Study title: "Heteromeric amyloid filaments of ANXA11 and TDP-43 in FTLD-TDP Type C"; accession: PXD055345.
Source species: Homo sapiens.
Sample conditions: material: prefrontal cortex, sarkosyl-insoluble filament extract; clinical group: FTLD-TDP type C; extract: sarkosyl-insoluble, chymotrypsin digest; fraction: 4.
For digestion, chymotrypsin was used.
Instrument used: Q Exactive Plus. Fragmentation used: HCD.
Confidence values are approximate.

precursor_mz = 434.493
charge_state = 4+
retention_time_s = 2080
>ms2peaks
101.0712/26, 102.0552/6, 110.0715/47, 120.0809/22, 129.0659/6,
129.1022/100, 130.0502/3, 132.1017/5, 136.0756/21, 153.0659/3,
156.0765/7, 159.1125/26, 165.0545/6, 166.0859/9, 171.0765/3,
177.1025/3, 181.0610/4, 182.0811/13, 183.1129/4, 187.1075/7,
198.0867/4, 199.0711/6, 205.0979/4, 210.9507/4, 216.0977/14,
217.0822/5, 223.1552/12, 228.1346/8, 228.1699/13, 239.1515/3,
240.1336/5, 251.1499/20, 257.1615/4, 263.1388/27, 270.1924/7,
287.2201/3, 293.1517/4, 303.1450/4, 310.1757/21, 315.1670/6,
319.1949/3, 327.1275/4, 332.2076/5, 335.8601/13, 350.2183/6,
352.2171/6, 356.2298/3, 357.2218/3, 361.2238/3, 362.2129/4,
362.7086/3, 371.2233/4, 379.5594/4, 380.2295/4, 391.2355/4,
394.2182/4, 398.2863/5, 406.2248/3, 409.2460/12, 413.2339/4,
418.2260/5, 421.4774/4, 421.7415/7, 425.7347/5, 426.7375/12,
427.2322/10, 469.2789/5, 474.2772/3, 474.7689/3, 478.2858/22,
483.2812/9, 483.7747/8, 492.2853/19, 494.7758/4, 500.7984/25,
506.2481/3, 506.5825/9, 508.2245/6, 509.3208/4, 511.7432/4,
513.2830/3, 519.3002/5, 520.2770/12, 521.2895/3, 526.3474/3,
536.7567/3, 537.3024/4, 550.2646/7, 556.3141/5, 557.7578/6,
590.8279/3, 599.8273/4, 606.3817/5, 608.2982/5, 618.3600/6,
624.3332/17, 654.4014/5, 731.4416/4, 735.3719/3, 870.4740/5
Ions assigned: y1+ +Y at 182.0811, y2+ +K at 310.1757, y3+ +V at 409.2460, y4+ +Q at 537.3024, y5+ +S at 624.3332, b2+ +RL at 270.1924, b3+ +K at 398.2863, b4+ +Q at 526.3474, b5+ +Q at 654.4014, b6++ +S at 371.2233, b7+ +E at 870.4740, b8++ +L at 492.2853, b9++ +Q at 556.3141, b10++ +S at 599.8273, y2-NH3+ at 293.1517, y4-NH3+ at 520.2770, y6-NH3+ at 735.3719, b4-NH3+ at 509.3208, b5-NH3++ at 319.1949, b6-H2O++ at 362.2129, b6-NH3++ at 362.7086, b7-H2O++ at 426.7375, b7-NH3++ at 427.2322, b8-H2O++ at 483.2812, b8-NH3++ at 483.7747, b10-H2O++ at 590.8279, internal SQV at 315.1670, internal QVK at 356.2298, imm(Q) at 101.0712, imm(E) at 102.0552, imm(Y) at 136.0756
Candidate sequences:
- RLKQQSELQSQVKY (0.99)
Molecular formula: C75H127N23O24; Monoisotopic mass: 1733.9424 Da; Backbone bonds with an ion: 12 of 13; Protein: Isoform 2 of Nebulette (NEBL, O76041-2); Residues: 73-86; Stretches of unproven order: R1-L2
Looks chimeric with: HLVQKPF, charge 2, m/z 434.76; its peaks: y1+ at 166.0859, b2+ at 251.1499, y2+ at 263.1388, b3+ at 350.2183, y3+ at 391.2355, y5+ at 618.3600, y6+ at 731.4416